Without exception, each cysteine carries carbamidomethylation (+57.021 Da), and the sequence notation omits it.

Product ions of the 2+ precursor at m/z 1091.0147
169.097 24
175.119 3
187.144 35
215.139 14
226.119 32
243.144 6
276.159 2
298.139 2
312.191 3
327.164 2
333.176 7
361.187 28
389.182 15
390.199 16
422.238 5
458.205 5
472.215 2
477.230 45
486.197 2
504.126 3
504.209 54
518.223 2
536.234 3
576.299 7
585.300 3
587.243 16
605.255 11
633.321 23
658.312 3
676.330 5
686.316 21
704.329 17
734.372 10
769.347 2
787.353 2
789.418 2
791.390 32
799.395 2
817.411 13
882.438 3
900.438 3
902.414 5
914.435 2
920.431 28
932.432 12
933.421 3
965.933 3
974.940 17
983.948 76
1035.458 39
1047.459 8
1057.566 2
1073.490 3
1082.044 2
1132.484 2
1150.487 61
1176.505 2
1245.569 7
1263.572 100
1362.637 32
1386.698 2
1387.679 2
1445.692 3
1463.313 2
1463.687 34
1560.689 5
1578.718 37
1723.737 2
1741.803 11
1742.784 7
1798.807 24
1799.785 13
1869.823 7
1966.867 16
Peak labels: y2 = 276.159, y3 = 333.176, y4 = 390.199, y5 = 477.230, y6 = 576.299, y7 = 633.321, y8 = 734.372, y9 = 791.390, y10 = 920.431, y11 = 1035.458, y12 = 1150.487, y13 = 1263.572, y14 = 1362.637, y15 = 1463.687, y16 = 1578.718, y18 = 1798.807, y19 = 1869.823, y20++ = 983.948, b2 = 215.139, b3 = 312.191, y10-H2O = 902.414, y12-H2O = 1132.484, y13-H2O = 1245.569, y15-H2O = 1445.692, y16-H2O = 1560.689, y20-H2O++ = 974.940, b5-H2O = 422.238, b6-H2O = 585.300, b9-H2O = 900.438, a2 = 187.144, int PA = 169.097, int PAG = 226.119, int PAGY = 389.182, int PAGYD = 504.209, int PAGYDT = 605.255
Candidate sequences:
- TLPAGYDTVLDDEGTGVSGGEK - almost certain
Molecular formula: C92H145N23O38
Precursor error: +1.3 ppm
Intensity explained: 78%
Bonds covered: 18 of 21
Protein match: Fatty acid ABC transporter ATP-binding/permease protein (FRAAL0789, Q0RSK4)
Location: 517-538
Protein's organism: Frankia alni
Measured neutral mass: 2180.015 Da

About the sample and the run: The sample was prepared from Frankia alni ACN14a. Recorded for this sample: strain: ACN14a. Digestion of the proteins employed trypsin. Spectra were acquired on Q Exactive.